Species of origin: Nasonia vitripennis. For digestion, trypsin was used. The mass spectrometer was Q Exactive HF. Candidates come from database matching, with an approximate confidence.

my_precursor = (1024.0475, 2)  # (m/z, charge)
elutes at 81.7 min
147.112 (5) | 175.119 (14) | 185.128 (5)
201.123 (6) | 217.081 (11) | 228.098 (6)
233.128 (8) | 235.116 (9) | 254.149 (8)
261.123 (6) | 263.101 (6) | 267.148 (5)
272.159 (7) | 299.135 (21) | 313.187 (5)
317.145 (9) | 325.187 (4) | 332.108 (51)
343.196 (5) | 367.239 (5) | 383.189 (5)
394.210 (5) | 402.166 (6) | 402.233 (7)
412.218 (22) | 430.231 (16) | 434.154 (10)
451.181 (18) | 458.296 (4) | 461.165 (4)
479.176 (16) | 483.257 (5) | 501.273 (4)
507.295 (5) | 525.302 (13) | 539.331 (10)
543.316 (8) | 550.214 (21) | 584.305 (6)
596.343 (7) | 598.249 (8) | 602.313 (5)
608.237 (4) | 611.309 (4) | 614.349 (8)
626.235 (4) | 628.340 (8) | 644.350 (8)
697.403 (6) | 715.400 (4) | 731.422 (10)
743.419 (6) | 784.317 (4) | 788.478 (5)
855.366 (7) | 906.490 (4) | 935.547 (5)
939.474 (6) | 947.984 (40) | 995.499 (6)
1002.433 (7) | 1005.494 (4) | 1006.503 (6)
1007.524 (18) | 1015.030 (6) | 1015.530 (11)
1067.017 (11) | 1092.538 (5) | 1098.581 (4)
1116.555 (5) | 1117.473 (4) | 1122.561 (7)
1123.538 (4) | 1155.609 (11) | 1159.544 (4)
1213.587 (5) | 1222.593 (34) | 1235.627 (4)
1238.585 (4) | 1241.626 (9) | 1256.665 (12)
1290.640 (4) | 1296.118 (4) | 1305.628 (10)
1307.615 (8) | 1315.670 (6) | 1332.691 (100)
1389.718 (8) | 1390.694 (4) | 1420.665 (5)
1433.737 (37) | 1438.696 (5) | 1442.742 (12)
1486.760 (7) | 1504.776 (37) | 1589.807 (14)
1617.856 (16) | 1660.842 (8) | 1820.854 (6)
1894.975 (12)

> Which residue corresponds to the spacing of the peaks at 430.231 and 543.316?
Subtraction gives 113.085, which matches the residue mass of leucine or isoleucine (L/I) (113.084).

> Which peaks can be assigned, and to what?
175.12 -> y1; 644.35 -> y5; 743.42 -> y6; 906.49 -> y7; 1007.52 -> y8; 1122.56 -> y9; 1235.63 -> y10; 1332.69 -> y11; 1433.74 -> y12; 1504.78 -> y13; 1617.86 -> y14; 317.15 -> b4; 430.23 -> b5; 543.32 -> b6; 614.35 -> b7; 715.40 -> b8; 1315.67 -> y11-17; 1486.76 -> y13-18; 228.10 -> b3-18; 299.14 -> b4-18; 412.22 -> b5-18; 525.30 -> b6-18; 596.34 -> b7-18; 402.23 -> a5; 1015.03 -> parent-18^2; 1015.53 -> parent-17^2; 254.15 -> int. SAL-18; 272.16 -> int. SAL; 343.20 -> int. ASAL

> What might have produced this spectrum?
- SASALLATPLDTYVNNQLR (secure, 99%)

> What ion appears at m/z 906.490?
Identity of m/z 906.490: y7 - the last 7 residues (YVNNQLR), charge 1+.